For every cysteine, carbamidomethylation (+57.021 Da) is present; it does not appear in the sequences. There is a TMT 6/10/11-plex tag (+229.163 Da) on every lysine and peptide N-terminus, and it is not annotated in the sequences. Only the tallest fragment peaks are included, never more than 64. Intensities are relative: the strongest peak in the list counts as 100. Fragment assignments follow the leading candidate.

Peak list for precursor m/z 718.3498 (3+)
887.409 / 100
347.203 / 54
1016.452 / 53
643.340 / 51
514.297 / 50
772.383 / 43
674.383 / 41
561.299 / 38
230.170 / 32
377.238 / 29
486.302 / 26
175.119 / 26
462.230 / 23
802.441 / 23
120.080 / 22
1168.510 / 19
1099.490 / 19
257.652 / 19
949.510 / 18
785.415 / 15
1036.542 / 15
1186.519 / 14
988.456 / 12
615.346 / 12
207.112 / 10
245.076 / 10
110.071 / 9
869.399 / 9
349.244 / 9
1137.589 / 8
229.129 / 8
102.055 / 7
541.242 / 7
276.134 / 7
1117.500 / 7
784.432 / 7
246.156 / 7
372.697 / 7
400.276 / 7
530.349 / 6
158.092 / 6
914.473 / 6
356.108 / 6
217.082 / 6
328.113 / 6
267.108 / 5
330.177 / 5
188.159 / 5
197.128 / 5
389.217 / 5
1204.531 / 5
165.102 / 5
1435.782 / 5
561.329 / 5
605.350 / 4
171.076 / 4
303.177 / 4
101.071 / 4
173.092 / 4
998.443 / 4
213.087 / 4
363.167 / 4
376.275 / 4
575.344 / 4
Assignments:
y1: 175.119
y2: 246.156
y3: 347.203
y4: 462.230
y5: 561.299
y6: 674.383
y7: 802.441
y8: 949.510
y9: 1036.542
y10: 1137.589
b1: 377.238
b2: 514.297
b2(2+): 257.652
b3: 643.340
b4: 772.383
b5: 887.409
b6: 1016.452
b7: 1117.500
b8: 1204.531
y1-17: 158.092
y2-17: 229.129
y3-17: 330.177
y3-18(2+): 165.102
y7-18: 784.432
y7-17: 785.415
b5-18: 869.399
b6-18: 998.443
b7-18: 1099.490
b8-18: 1186.519
a1: 349.244
a2: 486.302
a3: 615.346
a6: 988.456
int(TA): 173.092
int(DT): 217.082
int(ED): 245.076
int(HE): 267.108
int(FQ): 276.134
int(SFQ): 363.167
int(FQL): 389.217
immonium Q: 101.071
immonium E: 102.055
immonium H: 110.071
immonium F: 120.080
tag ion: 230.170
Match: FHEEDETSFQLVDTAR
P(correct): 99%
Mods: only the fixed ones; Precursor error: +0.0 ppm; Backbone bonds with an ion: 15 of 15; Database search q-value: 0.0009; Protein: Eukaryotic translation initiation factor 3 subunit D (Eif3d, O70194); Observed mass: 2152.028 Da

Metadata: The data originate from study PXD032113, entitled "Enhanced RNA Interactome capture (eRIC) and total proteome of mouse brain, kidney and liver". Sample source (organism): Mus musculus. The sample: strain: C57BL/6J; genotype: wild type. Digestion enzyme: trypsin. The spectra were recorded on Orbitrap Fusion Lumos.